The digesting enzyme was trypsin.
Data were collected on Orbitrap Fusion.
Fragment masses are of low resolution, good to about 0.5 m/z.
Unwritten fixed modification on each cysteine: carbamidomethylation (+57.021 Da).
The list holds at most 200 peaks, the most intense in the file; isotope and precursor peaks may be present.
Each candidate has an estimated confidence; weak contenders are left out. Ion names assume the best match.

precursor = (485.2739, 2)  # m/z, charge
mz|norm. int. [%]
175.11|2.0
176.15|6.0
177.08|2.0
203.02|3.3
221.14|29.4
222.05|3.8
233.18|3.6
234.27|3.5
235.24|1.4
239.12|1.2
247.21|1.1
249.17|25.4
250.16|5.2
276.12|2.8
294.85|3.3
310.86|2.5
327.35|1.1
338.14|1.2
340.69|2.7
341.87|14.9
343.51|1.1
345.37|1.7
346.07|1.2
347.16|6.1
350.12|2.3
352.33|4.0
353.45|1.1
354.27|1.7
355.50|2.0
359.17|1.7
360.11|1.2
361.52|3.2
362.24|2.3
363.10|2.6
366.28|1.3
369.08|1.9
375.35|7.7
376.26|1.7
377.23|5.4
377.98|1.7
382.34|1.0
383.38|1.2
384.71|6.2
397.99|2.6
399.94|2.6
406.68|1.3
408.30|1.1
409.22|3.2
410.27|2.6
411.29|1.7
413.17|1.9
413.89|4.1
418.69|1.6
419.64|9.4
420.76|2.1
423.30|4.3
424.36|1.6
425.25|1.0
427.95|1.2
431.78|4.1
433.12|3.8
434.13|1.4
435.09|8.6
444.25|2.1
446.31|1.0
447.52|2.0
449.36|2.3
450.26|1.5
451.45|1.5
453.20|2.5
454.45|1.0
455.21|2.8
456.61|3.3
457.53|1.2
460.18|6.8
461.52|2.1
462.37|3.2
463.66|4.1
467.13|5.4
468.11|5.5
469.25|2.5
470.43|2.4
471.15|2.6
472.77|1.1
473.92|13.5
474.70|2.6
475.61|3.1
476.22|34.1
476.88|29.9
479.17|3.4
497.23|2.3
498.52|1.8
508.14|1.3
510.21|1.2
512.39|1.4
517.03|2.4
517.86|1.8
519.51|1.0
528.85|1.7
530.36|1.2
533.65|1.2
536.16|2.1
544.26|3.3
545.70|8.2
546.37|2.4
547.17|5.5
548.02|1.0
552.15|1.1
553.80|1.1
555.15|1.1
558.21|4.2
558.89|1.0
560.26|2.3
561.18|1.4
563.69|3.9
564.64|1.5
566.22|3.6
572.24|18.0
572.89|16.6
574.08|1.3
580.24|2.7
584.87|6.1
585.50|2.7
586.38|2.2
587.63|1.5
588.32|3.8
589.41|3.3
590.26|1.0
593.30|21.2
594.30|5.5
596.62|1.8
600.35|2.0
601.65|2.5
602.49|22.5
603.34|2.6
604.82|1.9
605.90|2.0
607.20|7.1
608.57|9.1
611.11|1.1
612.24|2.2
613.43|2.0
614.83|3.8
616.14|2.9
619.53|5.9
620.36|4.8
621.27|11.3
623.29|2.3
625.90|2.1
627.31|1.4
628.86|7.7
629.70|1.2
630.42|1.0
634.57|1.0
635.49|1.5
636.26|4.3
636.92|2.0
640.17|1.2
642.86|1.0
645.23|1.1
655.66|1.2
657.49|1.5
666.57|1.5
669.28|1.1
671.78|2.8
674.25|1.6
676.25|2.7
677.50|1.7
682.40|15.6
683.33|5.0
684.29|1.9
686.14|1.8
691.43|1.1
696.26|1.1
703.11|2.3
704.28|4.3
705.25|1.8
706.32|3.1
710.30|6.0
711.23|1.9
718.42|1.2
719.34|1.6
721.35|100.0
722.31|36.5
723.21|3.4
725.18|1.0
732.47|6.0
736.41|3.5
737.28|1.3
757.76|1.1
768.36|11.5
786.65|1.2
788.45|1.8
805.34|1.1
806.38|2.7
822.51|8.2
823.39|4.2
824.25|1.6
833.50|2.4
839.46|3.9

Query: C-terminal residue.
That is lysine (K).

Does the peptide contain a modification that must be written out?
No modifications to list.

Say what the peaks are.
{"347.16": "y(3) +LSK", "721.35": "y(6) +NFI", "822.51": "y(7) +T", "249.17": "b(2) +FT", "363.10": "b(3) +N", "623.29": "b(5) +FI", "736.41": "b(6) +L", "221.14": "a(2)", "476.22": "p-H2O 2+", "722.31": "y(6) isotope", "737.28": "b(6) isotope"}

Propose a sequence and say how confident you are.
FTNFILSK (near certain)

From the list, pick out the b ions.
b2, b3, b5 and b6.

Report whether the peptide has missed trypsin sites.
None.